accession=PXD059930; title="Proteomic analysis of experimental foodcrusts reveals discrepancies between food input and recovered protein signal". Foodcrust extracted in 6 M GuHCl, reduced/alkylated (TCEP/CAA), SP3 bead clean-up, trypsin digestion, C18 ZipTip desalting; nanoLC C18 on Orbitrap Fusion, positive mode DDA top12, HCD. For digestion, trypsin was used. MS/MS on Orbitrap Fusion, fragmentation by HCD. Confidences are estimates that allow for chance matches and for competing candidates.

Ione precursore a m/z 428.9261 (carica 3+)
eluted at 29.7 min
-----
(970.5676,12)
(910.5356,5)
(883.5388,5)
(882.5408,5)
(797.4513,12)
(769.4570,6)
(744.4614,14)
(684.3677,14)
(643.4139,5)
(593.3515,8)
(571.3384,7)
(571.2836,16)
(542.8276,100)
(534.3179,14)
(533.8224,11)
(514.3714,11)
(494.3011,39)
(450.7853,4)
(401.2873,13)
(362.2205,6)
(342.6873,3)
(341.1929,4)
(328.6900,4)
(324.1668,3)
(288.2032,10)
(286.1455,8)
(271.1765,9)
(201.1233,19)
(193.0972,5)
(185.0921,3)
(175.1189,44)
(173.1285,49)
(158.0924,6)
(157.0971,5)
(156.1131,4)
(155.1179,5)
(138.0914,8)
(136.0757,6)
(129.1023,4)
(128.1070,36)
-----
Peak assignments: {"175.1189": "y1 +R", "288.2032": "y2 +I", "401.2873": "y3 +I", "514.3714": "y4 +I", "643.4139": "y5 +E", "744.4614": "y6 +T", "450.7853": "y7^2 +R", "494.3011": "y8^2 +S", "542.8276": "y9^2 +P", "362.2205": "y9^3", "593.3515": "y10^2 +T", "201.1233": "b2 +VT", "158.0924": "y1-NH3", "271.1765": "y2-NH3", "883.5388": "y7-NH3", "970.5676": "y8-NH3", "533.8224": "y9-H2O^2", "534.3179": "y9-NH3^2", "173.1285": "a2", "157.0971": "PS-CO internal", "185.0921": "PS internal", "341.1929": "PSR internal", "571.2836": "PSRTE internal", "684.3677": "PSRTEI internal"}
Best hit: VTPSRTEIIIR
Posterior probability: 0.99
Mods: none; Monoisotopic mass: 1283.7561 Da; Intensity explained: 78%; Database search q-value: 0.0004; Source protein: KH type-2 domain-containing protein (BVRB_010820, A0A0J8B2L2); Residues: 41-51; Protein's organism: Beta vulgaris; Precursor neutral mass: 1283.756 Da; Order not fixed by the main ion series: none